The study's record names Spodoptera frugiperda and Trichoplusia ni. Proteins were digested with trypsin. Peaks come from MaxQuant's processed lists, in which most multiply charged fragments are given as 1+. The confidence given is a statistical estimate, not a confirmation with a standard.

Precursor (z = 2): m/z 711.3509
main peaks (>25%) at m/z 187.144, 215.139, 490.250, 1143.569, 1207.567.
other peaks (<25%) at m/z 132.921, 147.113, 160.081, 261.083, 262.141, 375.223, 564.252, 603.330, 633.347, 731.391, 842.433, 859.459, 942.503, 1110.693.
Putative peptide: TLSNM(+15.99)QQIDLDK (prob. 0.99)
Mods: oxidation on M5 | Share of listed intensity explained: 84% | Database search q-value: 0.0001 | Taxon: Trichoplusia ni | Precursor neutral mass: 1420.687 Da
Assigned peaks:
  147.113 y1+
  187.144 a2+
  215.139 b2+
  262.141 y2+
  375.223 y3+
  490.250 y4+
  603.330 y5+
  731.391 y6+
  842.433 y7-NH3+
  859.459 y7+
  1143.569 y10-CH4SO+
  1207.567 y10+